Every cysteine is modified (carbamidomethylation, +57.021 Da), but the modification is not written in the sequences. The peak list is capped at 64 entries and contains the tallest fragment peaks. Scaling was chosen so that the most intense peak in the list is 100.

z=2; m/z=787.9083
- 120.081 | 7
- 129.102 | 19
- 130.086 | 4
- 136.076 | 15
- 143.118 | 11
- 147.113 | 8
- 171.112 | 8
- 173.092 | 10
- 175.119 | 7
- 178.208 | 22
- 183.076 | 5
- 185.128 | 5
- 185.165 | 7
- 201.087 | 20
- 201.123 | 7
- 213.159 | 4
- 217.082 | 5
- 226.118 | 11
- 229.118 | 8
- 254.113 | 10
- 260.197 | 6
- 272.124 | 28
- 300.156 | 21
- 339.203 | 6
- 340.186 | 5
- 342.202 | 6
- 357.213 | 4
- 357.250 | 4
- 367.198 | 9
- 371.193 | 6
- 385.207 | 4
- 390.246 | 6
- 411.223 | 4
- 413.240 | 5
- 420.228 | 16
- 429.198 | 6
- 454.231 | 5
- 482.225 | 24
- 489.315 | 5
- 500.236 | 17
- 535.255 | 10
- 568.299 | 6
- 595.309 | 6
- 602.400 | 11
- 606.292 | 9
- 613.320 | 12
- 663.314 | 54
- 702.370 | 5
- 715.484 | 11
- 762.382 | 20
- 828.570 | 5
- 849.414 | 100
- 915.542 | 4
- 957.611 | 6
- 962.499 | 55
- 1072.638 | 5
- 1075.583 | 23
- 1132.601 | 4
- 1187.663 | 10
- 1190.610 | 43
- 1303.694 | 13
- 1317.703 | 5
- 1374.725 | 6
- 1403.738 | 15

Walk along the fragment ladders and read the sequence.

The precursor's neutral mass is 1573.802 Da, given m/z 787.9083 and charge 2+.

y series, read from the C-terminus, starting from water plus a proton (19.018):
y1 147.113: +128.095 = K
y2 260.197: +113.084 = L/I
y3 420.228: +160.031 = C(+57.02)
y4 535.255: +115.027 = D
y5 606.292: +71.037 = A
y6 663.314: +57.022 = G
y7 762.382: +99.068 = V
y8 849.414: +87.032 = S
y9 962.499: +113.085 = L/I
y10 1075.583: +113.084 = L/I
y11 1190.610: +115.027 = D
y12 1303.694: +113.084 = L/I
y13 1374.725: +71.031 = A
Interval from the last y ion to the full peptide (MH+): 200.08 = a mass that would fit A + E

The b ions, taken from the N-terminus, build up from a proton (1.007):
b2 201.087: +200.080 = a mass that would fit A + E
b3 272.124: +71.037 = A
b4 385.207: +113.083 = L/I
b5 500.236: +115.029 = D
b6 613.320: +113.084 = L/I

Putting the steps together: [gap 200.080]ALDLLSVGADCLK. This is not a full sequence. Any L could be I.

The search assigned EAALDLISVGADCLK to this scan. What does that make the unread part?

200.080: EA, 200.080 by calculation
Whole peptide: calculated 1573.802 Da, measured 1573.802.

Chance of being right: 99%
Ion assignments:
y_1-H2O	129.102
y_1-NH3	130.086
y_1	147.113
a_2	173.092
b_2-H2O	183.076
internal AL	185.128
b_2	201.087
internal IS	201.123
internal LD	229.118
b_3-H2O	254.113
y_2	260.197
b_3	272.124
internal ALD	300.156
internal LDL	342.202
a_4	357.213
b_4-H2O	367.198
internal AALD	371.193
b_4	385.207
internal ALDL	413.240
y_3	420.228
b_5-H2O	482.225
b_5	500.236
y_4	535.255
b_6-H2O	595.309
y_5	606.292
b_6	613.320
y_6	663.314
y_7	762.382
y_8	849.414
y_9	962.499
y_10	1075.583
y_11	1190.610
y_12	1303.694
y_13	1374.725